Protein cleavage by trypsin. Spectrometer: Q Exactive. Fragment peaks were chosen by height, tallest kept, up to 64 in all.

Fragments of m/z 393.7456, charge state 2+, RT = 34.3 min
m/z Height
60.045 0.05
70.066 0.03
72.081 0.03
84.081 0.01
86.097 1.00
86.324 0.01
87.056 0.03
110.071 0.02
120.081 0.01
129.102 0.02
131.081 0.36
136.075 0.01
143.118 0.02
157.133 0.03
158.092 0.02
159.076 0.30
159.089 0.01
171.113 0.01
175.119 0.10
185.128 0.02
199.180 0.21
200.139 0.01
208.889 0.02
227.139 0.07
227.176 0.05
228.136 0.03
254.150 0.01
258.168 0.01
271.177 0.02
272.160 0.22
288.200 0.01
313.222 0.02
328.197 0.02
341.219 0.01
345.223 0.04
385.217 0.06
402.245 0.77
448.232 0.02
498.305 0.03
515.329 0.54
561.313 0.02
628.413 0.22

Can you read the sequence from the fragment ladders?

The precursor ion at m/z 393.7456 carries charge 2+, so its neutral mass is 785.477 Da.

y series read C-terminus first; origin at water plus a proton (19.018):
y1 175.119: +156.101 = R
y2 288.200: +113.081 = L/I
y3 345.223: +57.023 = G
y4 402.245: +57.022 = G
y5 515.329: +113.084 = L/I
y6 628.413: +113.084 = L/I
Gap between the last y ion and the whole peptide (MH+): 158.07 = perhaps A + S, or G + T (order unknown)

b ions, from the N-terminus, starting at a proton (1.007):
b2 159.076: +158.069 = perhaps A + S, or G + T (order unknown)
b3 272.160: +113.084 = L/I

That gives [158.069 Da]LLGGLR; these steps do not settle the rest. Leu and Ile weigh the same, so both are written L.

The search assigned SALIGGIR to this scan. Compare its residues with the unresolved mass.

- SA: calculated 158.069, observed 158.069
The peptide's calculated mass is 785.476 Da.

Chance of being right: 0.99
Interpreted peaks:
  86.097 imm L/I
  402.245 y4
  515.329 y5
  131.081 a2
  159.076 b2
  272.160 b3
  628.413 y6
  199.180 int LI-CO
  175.119 y1
  385.217 y4-NH3
  60.045 a1
  227.176 int LI
  345.223 y3
  498.305 y5-NH3
  157.133 int AL-CO
  158.092 y1-NH3
  143.118 int IG-CO
  185.128 int AL
  328.197 y3-NH3
  271.177 y2-NH3
  258.168 y5^2+
  288.200 y2
  171.113 int IG
  254.150 b3-H2O
Likely co-fragmented peptide: GGLILC(cam)R [z=2] - b3 228.136, b4 341.219, y3 448.232, y4 561.313